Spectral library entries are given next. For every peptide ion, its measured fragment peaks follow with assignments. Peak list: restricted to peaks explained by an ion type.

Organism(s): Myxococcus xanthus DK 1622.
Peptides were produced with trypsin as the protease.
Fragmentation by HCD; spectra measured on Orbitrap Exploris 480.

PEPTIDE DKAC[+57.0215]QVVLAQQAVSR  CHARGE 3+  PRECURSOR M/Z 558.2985
257.126 = 84 "internal-QQ"
262.151 = 306 "y2"
271.656 = 110 "y5-H2O 2+"
302.132 = 148 "b5 2+"
313.186 = 73 "internal-LAQ"
328.161 = 66 "internal-AQQ"
335.685 = 227 "y6-H2O 2+"
344.690 = 82 "y6 2+"
351.666 = 363 "b6 2+"
360.132 = 44 "internal-AC[+57.0215]Q"
361.220 = 392 "y3"
371.695 = 64 "y7-NH3 2+"
380.209 = 56 "y7 2+"
388.162 = 51 "internal-C[+57.0215]QV"
401.200 = 297 "b7 2+"
432.257 = 800 "y4"
436.754 = 42 "y8 2+"
457.743 = 115 "b8 2+"
459.201 = 75 "internal-AC[+57.0215]QV"
475.197 = 47 "b4"
493.264 = 81 "b9 2+"
542.303 = 97 "y5-H2O"
543.290 = 136 "y5-NH3"
560.315 = 999 "y5"
586.227 = 83 "b5-NH3"
603.255 = 311 "b5"
670.362 = 40 "y6-H2O"
671.348 = 303 "y6-NH3"
674.329 = 63 "a6"
685.297 = 94 "b6-NH3"
688.374 = 927 "y6"
702.323 = 841 "b6"
742.385 = 199 "y7-NH3"
759.410 = 948 "y7"
773.395 = 85 "a7"
784.368 = 91 "b7-NH3"
801.393 = 880 "b7"
855.466 = 155 "y8-NH3"
872.494 = 752 "y8"
914.477 = 404 "b8"
971.563 = 140 "y9"
985.512 = 216 "b9"
1113.573 = 70 "b10"
Confidence: secure

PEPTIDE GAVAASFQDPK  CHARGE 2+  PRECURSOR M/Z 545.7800
271.177 = 105 "a4"
276.134 = 26 "internal-FQ"
299.172 = 253 "b4"
341.183 = 30 "y3-H2O"
342.215 = 78 "a5"
359.193 = 112 "y3"
370.207 = 84 "b5"
391.161 = 62 "internal-FQD"
434.206 = 31 "internal-ASFQ"
470.225 = 31 "y4-NH3"
478.194 = 95 "internal-SFQD"
487.248 = 109 "y4"
634.319 = 196 "y5"
703.334 = 54 "y6-H2O"
721.352 = 652 "y6"
774.380 = 55 "y7-H2O"
792.389 = 897 "y7"
845.412 = 34 "y8-H2O"
863.425 = 999 "y8"
945.471 = 23 "y9-NH3"
962.493 = 72 "y9"
Confidence: secure